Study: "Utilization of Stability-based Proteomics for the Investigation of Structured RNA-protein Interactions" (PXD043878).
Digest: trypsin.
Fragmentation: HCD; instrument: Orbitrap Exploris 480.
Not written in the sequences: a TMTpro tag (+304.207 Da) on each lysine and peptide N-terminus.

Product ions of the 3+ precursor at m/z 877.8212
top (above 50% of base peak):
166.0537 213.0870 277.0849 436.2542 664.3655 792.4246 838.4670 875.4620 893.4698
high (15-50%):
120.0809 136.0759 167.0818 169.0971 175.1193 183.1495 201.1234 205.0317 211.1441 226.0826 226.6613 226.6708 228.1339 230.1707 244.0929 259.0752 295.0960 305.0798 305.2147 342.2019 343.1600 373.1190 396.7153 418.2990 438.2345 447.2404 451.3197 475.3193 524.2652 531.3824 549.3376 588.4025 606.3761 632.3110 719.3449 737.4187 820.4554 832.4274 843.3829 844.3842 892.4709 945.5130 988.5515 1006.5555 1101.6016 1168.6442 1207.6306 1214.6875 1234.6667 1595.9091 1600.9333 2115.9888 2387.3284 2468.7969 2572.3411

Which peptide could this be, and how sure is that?
1) VTTMTPASNPIIGVLLSTQNNR	99%

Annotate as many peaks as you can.
175.12 -> y1 +R, 632.31 -> y5, 719.34 -> y6 +S, 832.43 -> y7 +L, 945.51 -> y8 +L, 1101.60 -> y10 +GV, 1214.69 -> y11 +I, 606.38 -> b3 +VTT, 737.42 -> b4 +M, 838.47 -> b5 +T, 1006.56 -> b7 +PA, 1207.63 -> b9 +SN, 820.46 -> b5-18, 988.55 -> b7-18, 305.21 -> intact tag

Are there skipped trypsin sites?
None present.

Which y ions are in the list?
y1, y5, y6, y7, y8, y10 and y11.